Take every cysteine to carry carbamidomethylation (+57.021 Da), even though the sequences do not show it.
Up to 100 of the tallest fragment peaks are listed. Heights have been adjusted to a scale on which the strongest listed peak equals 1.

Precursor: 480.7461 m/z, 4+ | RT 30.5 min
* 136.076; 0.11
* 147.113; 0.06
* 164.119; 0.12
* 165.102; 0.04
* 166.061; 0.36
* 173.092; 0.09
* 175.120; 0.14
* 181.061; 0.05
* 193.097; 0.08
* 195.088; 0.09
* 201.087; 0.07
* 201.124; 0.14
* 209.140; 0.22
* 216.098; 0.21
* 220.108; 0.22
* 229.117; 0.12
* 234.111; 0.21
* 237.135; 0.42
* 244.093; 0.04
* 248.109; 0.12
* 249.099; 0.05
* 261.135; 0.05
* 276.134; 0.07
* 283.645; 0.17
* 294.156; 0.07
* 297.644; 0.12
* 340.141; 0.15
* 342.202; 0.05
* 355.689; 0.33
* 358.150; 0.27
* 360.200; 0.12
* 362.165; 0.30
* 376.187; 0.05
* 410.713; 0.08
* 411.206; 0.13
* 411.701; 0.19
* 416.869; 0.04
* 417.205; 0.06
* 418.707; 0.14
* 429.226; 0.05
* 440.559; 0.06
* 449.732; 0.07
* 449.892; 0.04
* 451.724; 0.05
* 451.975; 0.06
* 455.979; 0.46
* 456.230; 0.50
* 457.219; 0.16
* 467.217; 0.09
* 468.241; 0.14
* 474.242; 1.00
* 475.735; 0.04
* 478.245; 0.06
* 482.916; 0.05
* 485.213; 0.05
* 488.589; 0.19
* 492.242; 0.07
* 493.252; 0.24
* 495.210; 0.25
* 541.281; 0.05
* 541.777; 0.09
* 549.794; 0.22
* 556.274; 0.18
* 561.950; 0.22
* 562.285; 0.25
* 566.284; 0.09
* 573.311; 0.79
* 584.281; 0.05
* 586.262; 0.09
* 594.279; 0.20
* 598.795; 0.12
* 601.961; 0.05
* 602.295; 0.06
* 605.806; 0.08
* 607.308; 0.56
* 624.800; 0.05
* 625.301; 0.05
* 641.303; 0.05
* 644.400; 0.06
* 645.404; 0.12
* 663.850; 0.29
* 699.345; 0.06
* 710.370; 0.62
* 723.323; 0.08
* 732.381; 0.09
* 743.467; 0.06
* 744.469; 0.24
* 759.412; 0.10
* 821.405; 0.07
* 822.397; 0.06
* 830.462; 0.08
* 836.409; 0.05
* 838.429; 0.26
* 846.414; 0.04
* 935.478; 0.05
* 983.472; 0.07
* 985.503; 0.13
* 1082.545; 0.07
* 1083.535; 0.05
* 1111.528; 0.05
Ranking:
* VHGYHIDLFQHVNNAR (prob. 99%)
Modifications: none
Chemical formula: C86H126N28O23
Calculated mass: 1918.9551 Da
Cleavages seen: 14 of 15
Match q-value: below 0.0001
Organism: Photorhabdus laumondii
Precursor neutral mass: 1918.955 Da
What each peak is: 136.076 Y immonium | 175.120 y1 | 195.088 internal-HG | 201.124 internal-ID-CO | 209.140 a2 | 220.108 b4-H2O²⁺ | 229.117 internal-ID | 237.135 b2 | 276.134 internal-FQ | 294.156 b3 | 297.644 b5²⁺ | 342.202 internal-IDL | 355.689 y6²⁺ | 358.150 internal-HGY | 360.200 y3 | 376.187 internal-DLF | 411.206 y7-NH3²⁺ | 411.701 b7²⁺ | 429.226 a4 | 449.892 b11³⁺ | 455.979 y15⁴⁺ | 456.230 y4-H2O | 457.219 b4 | 468.241 b8²⁺ | 474.242 y4 | 482.916 b12³⁺ | 488.589 y12³⁺ | 493.252 y8²⁺ | 495.210 internal-HGYH | 541.281 y9-NH3²⁺ | 541.777 b9²⁺ | 549.794 y9²⁺ | 561.950 y14³⁺ | 562.285 y14³⁺+i | 566.284 a5 | 573.311 y5 | 594.279 b5 | 598.795 y10-NH3²⁺ | 605.806 b10²⁺ | 607.308 y10²⁺ | 663.850 y11²⁺ | 710.370 y6 | 732.381 y12²⁺ | 821.405 y7-NH3 | 822.397 b7 | 838.429 y7 | 935.478 b8 | 985.503 y8 | 1082.545 b9 | 1083.535 b9+i

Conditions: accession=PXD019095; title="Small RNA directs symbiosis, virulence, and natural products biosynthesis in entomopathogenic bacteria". The analysed material came from Photorhabdus laumondii. Cell pellets lysed in deoxycholate buffer, reduced with TCEP, alkylated with chloroacetamide, trypsin digested, desalted on C18 spin columns; nanoLC C18 30 min gradient on Q Exactive Plus, label-free quantification. Enzymatic digestion was performed using trypsin.